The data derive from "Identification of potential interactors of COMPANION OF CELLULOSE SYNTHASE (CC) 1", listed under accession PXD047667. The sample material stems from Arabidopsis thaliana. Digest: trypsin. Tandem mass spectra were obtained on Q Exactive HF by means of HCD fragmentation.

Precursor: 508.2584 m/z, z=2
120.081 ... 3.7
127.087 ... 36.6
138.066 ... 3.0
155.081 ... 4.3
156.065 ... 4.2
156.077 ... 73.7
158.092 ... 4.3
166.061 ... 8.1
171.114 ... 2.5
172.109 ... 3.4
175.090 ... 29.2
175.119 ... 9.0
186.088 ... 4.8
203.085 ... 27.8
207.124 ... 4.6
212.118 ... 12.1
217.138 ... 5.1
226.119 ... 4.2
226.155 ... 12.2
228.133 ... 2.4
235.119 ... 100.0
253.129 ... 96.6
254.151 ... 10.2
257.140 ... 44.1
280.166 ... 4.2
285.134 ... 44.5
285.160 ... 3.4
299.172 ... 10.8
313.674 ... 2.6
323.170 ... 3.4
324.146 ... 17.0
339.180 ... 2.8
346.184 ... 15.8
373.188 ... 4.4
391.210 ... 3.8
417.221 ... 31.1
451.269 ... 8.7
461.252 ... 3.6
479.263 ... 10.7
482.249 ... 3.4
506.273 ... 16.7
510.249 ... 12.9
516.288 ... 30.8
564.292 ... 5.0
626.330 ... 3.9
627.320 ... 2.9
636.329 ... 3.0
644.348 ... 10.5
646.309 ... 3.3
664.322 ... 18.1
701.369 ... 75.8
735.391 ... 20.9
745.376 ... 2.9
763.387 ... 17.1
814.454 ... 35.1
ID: HFGPAPGVPH
Chance of being right: 99%
PTMs: none
Molecular formula: C48H66N14O11
Theoretical neutral mass: 1014.5035 Da
Precursor error: -1.3 ppm
Explained intensity: 54%
Bonds covered: 5 of 9
Observed mass: 1014.502 Da
Peak assignments: 235.119 y(2)-18 | 253.129 y(2) | 156.077 y(1) | 285.134 b(2) | 257.140 a(2) | 735.391 a(8) | 664.322 b(7) | 763.387 b(8) | 324.146 b(3)-18 | 506.273 y(5) | 510.249 b(5) | 254.151 int(PGV) | 373.188 b(8)-18^2 | 226.119 int(GPA) | 391.210 y(4)-18 | 120.081 immonium F | 482.249 a(5) | 323.170 int(GPAP) | 646.309 b(7)-18 | 636.329 a(7) | 138.066 y(1)-18 | 745.376 b(8)-18